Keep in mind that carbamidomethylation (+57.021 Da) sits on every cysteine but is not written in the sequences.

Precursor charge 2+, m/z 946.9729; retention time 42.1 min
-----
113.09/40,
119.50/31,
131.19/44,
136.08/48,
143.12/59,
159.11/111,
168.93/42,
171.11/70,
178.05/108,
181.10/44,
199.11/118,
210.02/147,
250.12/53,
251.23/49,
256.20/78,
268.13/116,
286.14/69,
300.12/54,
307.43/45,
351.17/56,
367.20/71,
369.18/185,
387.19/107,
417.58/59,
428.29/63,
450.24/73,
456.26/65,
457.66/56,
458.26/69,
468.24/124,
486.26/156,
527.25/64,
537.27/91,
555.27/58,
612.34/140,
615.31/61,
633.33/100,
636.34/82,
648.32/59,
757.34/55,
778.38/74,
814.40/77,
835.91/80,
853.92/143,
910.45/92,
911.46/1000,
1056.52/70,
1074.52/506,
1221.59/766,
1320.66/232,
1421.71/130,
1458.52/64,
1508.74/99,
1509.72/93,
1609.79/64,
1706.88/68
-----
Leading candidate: SVPTSTVFYPSDGVATEK(+8.01) - very strong, 99%
Mods: a heavy SILAC label on K18; Theoretical neutral mass: 1891.9295 Da; Intensity explained: 66%; Cleavages seen: 11 of 17; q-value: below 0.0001; Species: Homo sapiens; Neutral mass: 1891.931 Da; Stretches of unproven order: S1-V2, P3-S5, S11-D12, G13-V14, E17-K18
Annotated peaks: {"y9": 911.46, "y11": 1221.59, "y10": 1074.52, "y12": 1320.66, "PTSTV internal": 486.26, "y16^2": 853.92, "y6": 612.34, "y13": 1421.71, "PT internal": 199.11, "PTS-H2O internal": 268.13, "a2": 159.11, "PTST internal": 387.19, "b15": 1508.74, "y8": 814.40, "b4-H2O": 367.20, "VA internal": 171.11, "y10-H2O": 1056.52, "PTS internal": 286.14, "y4": 456.26, "PSDGVA internal": 527.25, "b16": 1609.79, "VA-CO internal": 143.12, "PSD internal": 300.12, "imm. Y": 136.08, "PT-H2O internal": 181.10}

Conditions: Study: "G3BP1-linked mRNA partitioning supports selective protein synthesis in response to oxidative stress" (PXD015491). Organism of origin: Homo sapiens. Proteolysis: trypsin. Spectra from Orbitrap Fusion Lumos, fragmentation method HCD.